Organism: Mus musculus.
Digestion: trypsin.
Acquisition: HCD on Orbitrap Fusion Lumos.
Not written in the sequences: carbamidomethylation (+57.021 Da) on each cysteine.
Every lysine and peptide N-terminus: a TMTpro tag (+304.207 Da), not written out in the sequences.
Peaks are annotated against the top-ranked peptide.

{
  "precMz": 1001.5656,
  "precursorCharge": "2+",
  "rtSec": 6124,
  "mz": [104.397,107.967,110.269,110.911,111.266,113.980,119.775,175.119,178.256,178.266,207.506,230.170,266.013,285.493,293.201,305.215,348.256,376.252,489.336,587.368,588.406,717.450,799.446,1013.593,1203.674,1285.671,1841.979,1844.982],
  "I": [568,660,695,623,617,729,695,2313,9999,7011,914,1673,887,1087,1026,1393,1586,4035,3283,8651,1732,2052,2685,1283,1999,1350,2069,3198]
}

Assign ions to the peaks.
- y1+, 175.119
- intact tag, 305.215
- a1+, 348.256
- b1+, 376.252
- b2+, 489.336
- y4+, 587.368
- b3+, 588.406
- b4+, 717.450
- y6+, 799.446
- b8+, 1203.674
- y10+, 1285.671

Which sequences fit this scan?
1. ALVENCLVPDLWIR | 99%

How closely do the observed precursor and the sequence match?
With a calculated m/z of 1001.5594, the error comes to +6.2 ppm.

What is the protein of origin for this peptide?
Spliceosome associated factor 3, U4/U6 recycling protein (Sart3, Q9JLI8), residues 337 to 350.

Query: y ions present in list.
y1, y4, y6 and y10.

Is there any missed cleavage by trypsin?
No missed cleavages.